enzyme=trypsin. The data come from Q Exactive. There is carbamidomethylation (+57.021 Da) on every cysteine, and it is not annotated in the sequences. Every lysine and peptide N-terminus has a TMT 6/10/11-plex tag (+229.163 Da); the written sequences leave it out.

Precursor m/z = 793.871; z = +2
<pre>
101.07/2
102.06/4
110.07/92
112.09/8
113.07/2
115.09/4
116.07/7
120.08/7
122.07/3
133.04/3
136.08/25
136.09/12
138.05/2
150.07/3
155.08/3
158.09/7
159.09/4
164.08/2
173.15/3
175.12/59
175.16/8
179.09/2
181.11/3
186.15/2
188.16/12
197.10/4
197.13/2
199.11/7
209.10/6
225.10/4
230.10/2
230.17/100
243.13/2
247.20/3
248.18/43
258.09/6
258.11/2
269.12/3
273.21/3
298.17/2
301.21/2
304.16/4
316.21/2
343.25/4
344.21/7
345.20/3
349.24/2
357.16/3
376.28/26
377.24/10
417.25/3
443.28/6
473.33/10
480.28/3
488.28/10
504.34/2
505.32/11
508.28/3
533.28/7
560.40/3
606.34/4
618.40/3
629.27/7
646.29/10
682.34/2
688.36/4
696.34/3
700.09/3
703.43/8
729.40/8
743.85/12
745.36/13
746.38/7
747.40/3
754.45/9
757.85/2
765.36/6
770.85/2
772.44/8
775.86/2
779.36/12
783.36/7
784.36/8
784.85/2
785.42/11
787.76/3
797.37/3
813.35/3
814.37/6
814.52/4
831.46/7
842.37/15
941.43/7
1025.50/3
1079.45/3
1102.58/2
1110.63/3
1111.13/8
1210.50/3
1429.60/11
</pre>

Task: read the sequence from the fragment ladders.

In neutral form, the 2+ precursor at m/z 793.871 has a mass of 1585.727 Da.

We read the y series from the C-terminus, starting from water plus a proton (19.018):
y1 175.12: +156.10 = R
y(n) 646.29: +471.17 = a stretch that the mass alone does not identify
y(n) 745.36: +99.07 = V
y(n) 1079.45: +334.09 = a stretch that the mass alone does not identify
y(n) 1210.50: +131.05 = M
From the last y ion up to MH+: 376.23 = F with the terminal +229.16

b ions, from the N-terminus, starting at a proton (1.007):
b1 377.24: +376.23 = F with the terminal +229.16
b2 508.28: +131.04 = M
b4 682.34: +174.06 = a gap consistent with S + S
b5 842.37: +160.03 = C(+57.02)
b6 941.43: +99.06 = V

So far the sequence reads FM[gap 174.06]CV[gap 471.17]R, with masses in place of the unread parts.

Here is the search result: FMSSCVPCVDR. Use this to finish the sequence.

174.06 Da is SS, whose residues add up to 174.064.
471.17 Da is PC(+57.02)VD, whose residues add up to 471.179.
Its calculated mass is 1585.725 Da, and the precursor gives 1585.727.

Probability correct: 99%
Annotation: 175.12: y1 +R, 646.29: y5, 745.36: y6 +V, 1079.45: y9 +SSC, 1210.50: y10 +M, 377.24: b1 +F, 508.28: b2 +M, 682.34: b4 +SS, 842.37: b5 +C, 941.43: b6 +V, 158.09: y1-NH3, 629.27: y5-NH3, 349.24: a1, 480.28: a2, 784.85: p-H2O 2+, 112.09: imm R-NH3, 120.08: imm F, 133.04: imm C(cam), 230.17: tag ion